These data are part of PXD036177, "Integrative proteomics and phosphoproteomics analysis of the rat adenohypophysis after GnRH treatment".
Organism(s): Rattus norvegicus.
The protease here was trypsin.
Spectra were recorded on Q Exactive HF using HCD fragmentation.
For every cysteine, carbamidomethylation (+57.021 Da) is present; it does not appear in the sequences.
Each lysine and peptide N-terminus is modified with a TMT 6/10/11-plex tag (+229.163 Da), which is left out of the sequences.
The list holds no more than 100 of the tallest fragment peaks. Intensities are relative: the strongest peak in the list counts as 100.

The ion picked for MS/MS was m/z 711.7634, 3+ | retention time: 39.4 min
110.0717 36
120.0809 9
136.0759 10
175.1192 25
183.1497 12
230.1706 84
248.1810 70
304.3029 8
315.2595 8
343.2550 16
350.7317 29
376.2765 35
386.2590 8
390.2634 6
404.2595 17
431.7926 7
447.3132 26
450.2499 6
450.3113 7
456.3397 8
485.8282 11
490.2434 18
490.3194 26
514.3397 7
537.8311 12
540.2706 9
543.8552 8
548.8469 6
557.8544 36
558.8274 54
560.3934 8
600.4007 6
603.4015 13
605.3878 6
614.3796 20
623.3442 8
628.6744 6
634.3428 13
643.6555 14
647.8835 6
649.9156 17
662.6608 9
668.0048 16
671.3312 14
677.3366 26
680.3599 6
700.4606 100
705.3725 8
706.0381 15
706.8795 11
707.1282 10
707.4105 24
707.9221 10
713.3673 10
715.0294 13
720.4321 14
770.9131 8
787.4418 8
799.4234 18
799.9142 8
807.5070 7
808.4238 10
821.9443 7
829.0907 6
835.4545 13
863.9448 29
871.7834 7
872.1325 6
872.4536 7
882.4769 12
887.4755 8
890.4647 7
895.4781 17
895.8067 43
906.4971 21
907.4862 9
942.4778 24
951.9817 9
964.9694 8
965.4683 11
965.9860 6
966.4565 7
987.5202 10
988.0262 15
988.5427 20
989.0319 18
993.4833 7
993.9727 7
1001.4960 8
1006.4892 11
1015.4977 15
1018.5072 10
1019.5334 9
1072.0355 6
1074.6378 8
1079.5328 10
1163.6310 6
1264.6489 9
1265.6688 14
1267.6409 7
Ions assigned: 376.2765 y1 | 447.3132 y2 | 560.3934 y3 | 720.4321 y4 | 835.4545 y5 | 906.4971 y6 | 1163.6310 y9 | 450.3113 b4^2 | 485.8282 b5^2 | 514.3397 b6^2 | 557.8544 b7^2 | 649.9156 b9^2 | 787.4418 b11^2 | 548.8469 b7-H2O^2 | 605.3878 b8-H2O^2 | 230.1706 whole tag
Best candidate: KQLAAGSIADCLAK
Reliability: 90%
Error: +4.1 ppm; Explained intensity: 20%; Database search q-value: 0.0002; Residues the ladder does not order: K1-A4